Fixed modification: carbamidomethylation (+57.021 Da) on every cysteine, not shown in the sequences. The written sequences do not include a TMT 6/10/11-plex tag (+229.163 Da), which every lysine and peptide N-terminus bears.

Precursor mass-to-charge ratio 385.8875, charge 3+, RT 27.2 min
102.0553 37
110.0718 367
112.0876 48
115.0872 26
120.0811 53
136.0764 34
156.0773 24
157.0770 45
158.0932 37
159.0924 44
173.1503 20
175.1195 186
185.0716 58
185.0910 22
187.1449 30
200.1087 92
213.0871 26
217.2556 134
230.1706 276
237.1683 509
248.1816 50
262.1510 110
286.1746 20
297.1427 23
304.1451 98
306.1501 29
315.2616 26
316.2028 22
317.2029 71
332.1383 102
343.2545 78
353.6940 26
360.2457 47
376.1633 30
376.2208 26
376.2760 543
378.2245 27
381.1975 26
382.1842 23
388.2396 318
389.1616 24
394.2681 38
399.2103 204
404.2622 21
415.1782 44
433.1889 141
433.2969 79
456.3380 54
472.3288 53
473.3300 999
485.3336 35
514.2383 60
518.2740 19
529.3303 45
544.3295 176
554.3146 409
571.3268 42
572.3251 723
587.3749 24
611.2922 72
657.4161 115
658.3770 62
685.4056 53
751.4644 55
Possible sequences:
1. LWEVHSR [high, 98%]
Modifications: only the fixed ones
Molecular formula: C50[13C]4H83N14[15N]O13
Mass error: +0.6 ppm
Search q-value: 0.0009
Species: Rattus norvegicus
Measured neutral mass: 1154.641 Da
Residues the ladder does not order: none
Assigned peaks: y1 = 175.12; y2 = 262.15; y3 = 399.21; y3++ = 200.11; b1 = 343.25; b2 = 529.33; b3 = 658.38; y1-NH3 = 158.09; y3-H2O = 381.20; y3-NH3 = 382.18; a1 = 315.26; E immonium = 102.06; H immonium = 110.07; R-NH3 immonium = 112.09; W immonium = 159.09; cleaved tag = 230.17

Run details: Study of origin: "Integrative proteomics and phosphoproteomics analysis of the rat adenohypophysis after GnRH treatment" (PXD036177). The sample was obtained from Rattus norvegicus. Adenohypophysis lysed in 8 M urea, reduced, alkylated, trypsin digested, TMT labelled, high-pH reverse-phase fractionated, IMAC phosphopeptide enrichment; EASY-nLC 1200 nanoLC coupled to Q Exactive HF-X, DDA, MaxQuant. Recorded for this sample: material: adenohypophysis; multiplexed conditions: negative control and GnRH (gonadorelin) treated. For digestion, trypsin was used. Precursors were fragmented using HCD.